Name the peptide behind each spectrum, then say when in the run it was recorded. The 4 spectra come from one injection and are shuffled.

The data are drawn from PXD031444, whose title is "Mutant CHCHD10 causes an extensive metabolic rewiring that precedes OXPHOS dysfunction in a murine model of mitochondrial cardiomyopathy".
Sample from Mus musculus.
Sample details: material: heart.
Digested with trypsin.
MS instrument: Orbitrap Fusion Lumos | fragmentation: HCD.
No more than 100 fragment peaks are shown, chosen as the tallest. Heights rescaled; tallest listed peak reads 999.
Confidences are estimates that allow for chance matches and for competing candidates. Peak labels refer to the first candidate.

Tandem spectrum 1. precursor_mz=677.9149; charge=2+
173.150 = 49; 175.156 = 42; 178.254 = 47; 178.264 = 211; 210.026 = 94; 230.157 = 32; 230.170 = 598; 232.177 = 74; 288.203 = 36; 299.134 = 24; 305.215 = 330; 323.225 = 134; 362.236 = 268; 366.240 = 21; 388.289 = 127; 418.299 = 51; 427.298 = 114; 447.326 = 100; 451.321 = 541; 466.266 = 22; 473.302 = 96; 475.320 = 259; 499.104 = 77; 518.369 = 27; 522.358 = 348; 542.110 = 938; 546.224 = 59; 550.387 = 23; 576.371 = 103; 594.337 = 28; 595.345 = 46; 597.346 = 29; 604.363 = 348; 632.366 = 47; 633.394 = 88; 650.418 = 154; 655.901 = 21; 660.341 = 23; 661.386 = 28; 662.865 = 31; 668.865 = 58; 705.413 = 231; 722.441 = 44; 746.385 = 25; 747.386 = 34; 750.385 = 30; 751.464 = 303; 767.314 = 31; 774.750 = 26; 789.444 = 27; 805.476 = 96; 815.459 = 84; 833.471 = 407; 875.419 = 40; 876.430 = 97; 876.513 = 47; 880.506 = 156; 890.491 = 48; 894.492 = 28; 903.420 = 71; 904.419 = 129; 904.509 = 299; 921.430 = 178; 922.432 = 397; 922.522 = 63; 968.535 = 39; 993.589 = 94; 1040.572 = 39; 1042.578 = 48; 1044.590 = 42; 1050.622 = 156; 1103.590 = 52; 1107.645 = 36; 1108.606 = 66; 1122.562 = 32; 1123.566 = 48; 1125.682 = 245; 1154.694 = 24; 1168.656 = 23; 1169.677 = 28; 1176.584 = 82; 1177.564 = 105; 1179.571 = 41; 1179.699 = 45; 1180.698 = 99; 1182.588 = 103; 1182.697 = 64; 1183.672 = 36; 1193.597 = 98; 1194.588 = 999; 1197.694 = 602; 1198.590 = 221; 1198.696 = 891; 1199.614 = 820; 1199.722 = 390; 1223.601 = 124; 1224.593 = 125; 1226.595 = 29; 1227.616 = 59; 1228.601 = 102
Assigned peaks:
m/z 451.321: y1 +K[TMTpro]
m/z 522.358: y2 +A
m/z 650.418: y3 +Q
m/z 751.464: y4 +T
m/z 880.506: y5 +E
m/z 993.589: y6 +L
m/z 362.236: b1 +[TMTpro]-G
m/z 475.320: b2 +L
m/z 604.363: b3 +E
m/z 705.413: b4 +T
m/z 833.471: b5 +Q
m/z 904.509: b6 +A
m/z 633.394: y3-NH3
m/z 815.459: b5-H2O
m/z 447.326: a2
m/z 576.371: a3
m/z 805.476: a5
m/z 876.513: a6
m/z 305.215: intact tag
Possible peptides:
1) [TMTpro]-GLETQAK[TMTpro] (high)
RT: 27.0 min

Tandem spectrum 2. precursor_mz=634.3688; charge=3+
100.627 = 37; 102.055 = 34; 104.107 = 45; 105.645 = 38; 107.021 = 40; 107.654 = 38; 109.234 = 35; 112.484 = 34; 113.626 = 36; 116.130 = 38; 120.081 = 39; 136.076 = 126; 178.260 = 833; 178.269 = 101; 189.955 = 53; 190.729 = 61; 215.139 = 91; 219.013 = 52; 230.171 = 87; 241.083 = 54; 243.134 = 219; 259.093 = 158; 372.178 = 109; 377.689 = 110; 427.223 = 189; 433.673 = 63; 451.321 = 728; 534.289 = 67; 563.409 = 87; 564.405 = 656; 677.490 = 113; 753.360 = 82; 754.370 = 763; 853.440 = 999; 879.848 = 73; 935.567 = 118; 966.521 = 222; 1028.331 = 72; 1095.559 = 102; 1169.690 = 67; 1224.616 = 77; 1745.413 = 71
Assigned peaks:
m/z 451.321: y1 +K[TMTpro]
m/z 564.405: y2 +L
m/z 677.490: y3 +L
m/z 935.567: y5 +EE
m/z 754.370: b4
m/z 853.440: b5 +V
m/z 966.521: b6 +I
m/z 1095.559: b7 +E
m/z 1224.616: b8 +E
m/z 215.139: internal IE-CO
m/z 241.083: internal EE-H2O
m/z 243.134: internal IE
m/z 259.093: internal EE
m/z 372.178: internal IEE
m/z 102.055: Imm-E
m/z 136.076: Imm-Y
Possible peptides:
1) [TMTpro]-GYNDVIEELLK[TMTpro] (high)
RT: 101.4 min

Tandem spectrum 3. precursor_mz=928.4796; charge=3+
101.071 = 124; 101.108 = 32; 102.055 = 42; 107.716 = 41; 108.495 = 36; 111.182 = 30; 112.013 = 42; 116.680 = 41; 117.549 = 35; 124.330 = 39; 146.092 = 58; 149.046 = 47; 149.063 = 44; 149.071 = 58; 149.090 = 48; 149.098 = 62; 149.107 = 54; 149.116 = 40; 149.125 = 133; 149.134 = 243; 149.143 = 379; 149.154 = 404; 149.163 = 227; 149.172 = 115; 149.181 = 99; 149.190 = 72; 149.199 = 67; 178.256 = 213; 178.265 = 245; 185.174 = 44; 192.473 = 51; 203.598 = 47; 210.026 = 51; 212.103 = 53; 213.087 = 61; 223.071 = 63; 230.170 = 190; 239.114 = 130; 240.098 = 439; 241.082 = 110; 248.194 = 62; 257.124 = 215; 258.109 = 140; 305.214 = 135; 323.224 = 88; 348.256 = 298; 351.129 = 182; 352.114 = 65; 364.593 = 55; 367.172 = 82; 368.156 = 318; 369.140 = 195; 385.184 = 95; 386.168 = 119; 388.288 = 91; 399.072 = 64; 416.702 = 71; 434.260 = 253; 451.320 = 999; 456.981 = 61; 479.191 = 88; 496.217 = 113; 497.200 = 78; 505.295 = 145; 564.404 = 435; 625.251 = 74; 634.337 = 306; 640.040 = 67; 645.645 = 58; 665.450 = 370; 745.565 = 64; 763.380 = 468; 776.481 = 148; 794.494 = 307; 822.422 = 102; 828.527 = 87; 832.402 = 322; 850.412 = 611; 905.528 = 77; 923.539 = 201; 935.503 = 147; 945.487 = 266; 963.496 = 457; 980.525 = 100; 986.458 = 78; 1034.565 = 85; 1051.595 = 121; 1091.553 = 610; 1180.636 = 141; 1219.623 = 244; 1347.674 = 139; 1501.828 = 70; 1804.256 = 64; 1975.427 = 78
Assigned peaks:
m/z 451.320: y1 +K[TMTpro]
m/z 564.404: y2 +L
m/z 665.450: y3 +T
m/z 794.494: y4 +E
m/z 923.539: y5 +E
m/z 1051.595: y6 +Q
m/z 1180.636: y7 +E
m/z 434.260: b1 +[TMTpro]-E
m/z 505.295: b2 +A
m/z 634.337: b3 +E
m/z 763.380: b4 +E
m/z 850.412: b5 +S
m/z 963.496: b6 +L
m/z 1091.553: b7 +Q
m/z 1219.623: b8 +Q
m/z 1347.674: b9 +Q
m/z 776.481: y4-H2O
m/z 905.528: y5-H2O
m/z 1034.565: y6-NH3
m/z 832.402: b5-H2O
m/z 945.487: b6-H2O
m/z 822.422: a5
m/z 935.503: a6
m/z 240.098: internal QE-H2O
m/z 257.124: internal QQ
m/z 258.109: internal QE
m/z 368.156: internal QQE-H2O
m/z 385.184: internal QQQ
m/z 386.168: internal QQE
m/z 101.071: Imm-Q
m/z 102.055: Imm-E
m/z 305.214: intact tag
Possible peptides:
1) [TMTpro]-EAEESLQQQQQEQEETLK[TMTpro] (high)
RT: 44.4 min

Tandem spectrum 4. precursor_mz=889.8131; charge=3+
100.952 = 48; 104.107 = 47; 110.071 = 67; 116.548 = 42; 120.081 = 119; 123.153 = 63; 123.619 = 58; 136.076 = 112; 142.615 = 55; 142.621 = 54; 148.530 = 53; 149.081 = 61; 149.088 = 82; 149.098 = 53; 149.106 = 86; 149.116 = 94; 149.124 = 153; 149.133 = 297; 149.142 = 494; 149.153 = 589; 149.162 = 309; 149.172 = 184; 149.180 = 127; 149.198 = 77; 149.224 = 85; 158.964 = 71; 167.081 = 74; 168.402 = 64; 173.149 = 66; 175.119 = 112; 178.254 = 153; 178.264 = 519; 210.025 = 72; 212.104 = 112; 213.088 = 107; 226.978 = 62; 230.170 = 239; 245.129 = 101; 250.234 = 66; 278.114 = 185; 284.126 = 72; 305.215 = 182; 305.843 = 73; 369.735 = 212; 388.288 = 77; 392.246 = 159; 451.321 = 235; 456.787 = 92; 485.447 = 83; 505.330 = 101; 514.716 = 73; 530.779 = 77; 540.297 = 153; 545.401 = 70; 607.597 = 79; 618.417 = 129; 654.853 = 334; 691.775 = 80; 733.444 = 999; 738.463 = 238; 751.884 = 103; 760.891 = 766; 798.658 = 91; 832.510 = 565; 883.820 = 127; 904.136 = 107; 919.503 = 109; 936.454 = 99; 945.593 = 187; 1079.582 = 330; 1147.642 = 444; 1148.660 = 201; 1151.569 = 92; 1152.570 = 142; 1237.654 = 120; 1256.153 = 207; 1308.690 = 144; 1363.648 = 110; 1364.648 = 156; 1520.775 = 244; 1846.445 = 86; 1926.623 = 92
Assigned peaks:
m/z 175.119: y1 +R
m/z 738.463: y3 +K[TMTpro]M
m/z 369.735: y3^2+
m/z 1079.582: y6 +PED
m/z 540.297: y6^2+
m/z 1237.654: y8 +GT
m/z 1308.690: y9 +A
m/z 654.853: y9^2+
m/z 1520.775: y11 +PD
m/z 760.891: y11^2+
m/z 392.246: b1 +[TMTpro]-S
m/z 505.330: b2 +L
m/z 618.417: b3 +L
m/z 733.444: b4 +D
m/z 832.510: b5 +V
m/z 945.593: b6 +I
m/z 1147.642: b8 +SD
m/z 751.884: y11-H2O^2+
m/z 213.088: internal DP
m/z 284.126: internal PDA
m/z 305.215: intact tag
Possible peptides:
1) [TMTpro]-SLLDVISDPDAGTPEDK[TMTpro]MR (high)
RT: 77.9 min